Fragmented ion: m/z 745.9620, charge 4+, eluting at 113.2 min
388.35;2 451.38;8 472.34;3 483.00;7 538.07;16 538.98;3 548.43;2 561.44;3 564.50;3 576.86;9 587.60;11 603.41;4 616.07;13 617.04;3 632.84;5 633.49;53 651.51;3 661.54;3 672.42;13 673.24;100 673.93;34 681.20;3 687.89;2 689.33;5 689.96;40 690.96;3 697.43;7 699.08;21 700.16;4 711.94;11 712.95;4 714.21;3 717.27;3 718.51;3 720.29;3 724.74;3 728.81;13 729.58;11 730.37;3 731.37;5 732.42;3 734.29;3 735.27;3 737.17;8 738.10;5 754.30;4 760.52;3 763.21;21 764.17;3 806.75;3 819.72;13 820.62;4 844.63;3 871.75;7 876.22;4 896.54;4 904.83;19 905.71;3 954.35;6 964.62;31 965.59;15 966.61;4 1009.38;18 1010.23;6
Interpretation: (tmtpro)-SVLGVSNLVGILQK(tmtpro)PESSLK(tmtpro), high, 99%
Modified residues: a TMTpro tag on the N-terminus, a TMTpro tag on K14 and a TMTpro tag on K20
Monoisotopic mass: 2979.8154 Da
Error: +1.2 ppm
Matched intensity: 44%
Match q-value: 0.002
Source protein: E3 ubiquitin-protein ligase listerin (Ltn1, F1M9Q3)
Organism: Rattus norvegicus
Observed mass: 2979.819 Da
What each peak is:
* 451.38 = y1
* 538.07 = b8++
* 564.50 = y2
* 587.60 = b9++
* 616.07 = b10++
* 633.49 = y3-H2O or a4
* 651.51 = y3
* 661.54 = b4
* 672.42 = b11++
* 699.08 = y7++
* 728.81 = b12++
* 760.52 = b5
* 763.21 = y8++
* 819.72 = y9++
* 876.22 = y10++
* 904.83 = y11++
* 964.62 = y6
* 965.59 = y6 13C
* 1009.38 = b14++

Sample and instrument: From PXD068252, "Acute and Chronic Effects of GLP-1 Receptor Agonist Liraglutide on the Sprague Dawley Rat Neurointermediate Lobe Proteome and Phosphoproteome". Sample: Rattus norvegicus. Sample details: material: neurointermediate lobe of pituitary; strain: Sprague Dawley; fraction: 10. The digesting enzyme was trypsin. Peptides were fragmented with CID and the spectra were recorded on Orbitrap Fusion Lumos. Fragment masses are of low resolution, good to about 0.5 m/z.